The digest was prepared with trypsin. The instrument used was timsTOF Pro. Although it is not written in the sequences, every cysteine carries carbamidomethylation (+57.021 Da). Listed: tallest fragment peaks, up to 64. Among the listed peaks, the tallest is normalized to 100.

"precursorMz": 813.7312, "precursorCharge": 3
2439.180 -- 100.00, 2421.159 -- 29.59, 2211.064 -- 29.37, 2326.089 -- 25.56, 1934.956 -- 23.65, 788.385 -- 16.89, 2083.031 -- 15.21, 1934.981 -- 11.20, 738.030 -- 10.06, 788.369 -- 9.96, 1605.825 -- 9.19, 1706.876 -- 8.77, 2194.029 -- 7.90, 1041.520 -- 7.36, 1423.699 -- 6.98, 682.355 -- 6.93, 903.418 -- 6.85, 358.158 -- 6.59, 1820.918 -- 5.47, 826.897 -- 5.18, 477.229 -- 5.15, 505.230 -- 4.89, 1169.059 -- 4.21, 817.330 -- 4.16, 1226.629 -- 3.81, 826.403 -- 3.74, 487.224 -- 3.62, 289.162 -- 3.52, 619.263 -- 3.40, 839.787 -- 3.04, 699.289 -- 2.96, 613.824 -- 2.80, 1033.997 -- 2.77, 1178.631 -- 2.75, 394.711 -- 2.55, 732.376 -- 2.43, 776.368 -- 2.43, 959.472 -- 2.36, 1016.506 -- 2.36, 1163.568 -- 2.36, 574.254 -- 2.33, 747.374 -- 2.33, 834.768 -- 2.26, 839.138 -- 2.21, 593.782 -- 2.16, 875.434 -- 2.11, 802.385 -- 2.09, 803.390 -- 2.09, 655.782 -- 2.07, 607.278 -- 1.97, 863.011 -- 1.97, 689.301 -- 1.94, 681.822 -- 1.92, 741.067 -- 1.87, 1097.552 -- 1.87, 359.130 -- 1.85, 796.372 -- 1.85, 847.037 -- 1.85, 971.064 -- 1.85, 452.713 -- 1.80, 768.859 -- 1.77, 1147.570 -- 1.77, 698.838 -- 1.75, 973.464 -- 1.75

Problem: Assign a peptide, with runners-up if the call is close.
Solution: IDEFNNTIEHPILDPSVTDNR
Assignment confidence: 99%

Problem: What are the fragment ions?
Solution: 289.162 [y2], 358.158 [b3], 487.224 [b4-H2O], 505.230 [b4], 607.278 [b10^2], 613.824 [y11^2], 619.263 [b5], 682.355 [y12^2], 788.385 [y7], 817.330 [b7-NH3], 826.403 [b14^2], 826.897 [b14^2 13C], 903.418 [y8], 959.472 [b17-NH3^2], 1016.506 [y9], 1041.520 [y18^2], 1163.568 [y20^2], 1226.629 [y11], 1423.699 [b12], 1605.825 [y14], 1706.876 [y15], 1820.918 [y16], 1934.956 [b17], 2194.029 [y19-NH3], 2211.064 [y19], 2326.089 [y20], 2439.180 [precursor]

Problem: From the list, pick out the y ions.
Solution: y2, y7, y8, y9, y11, y12, y14, y15, y16, y18, y19 and y20.

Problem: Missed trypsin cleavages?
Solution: No missed sites.

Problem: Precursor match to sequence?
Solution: From the calculated m/z, 813.7311, an error of +0.2 ppm follows.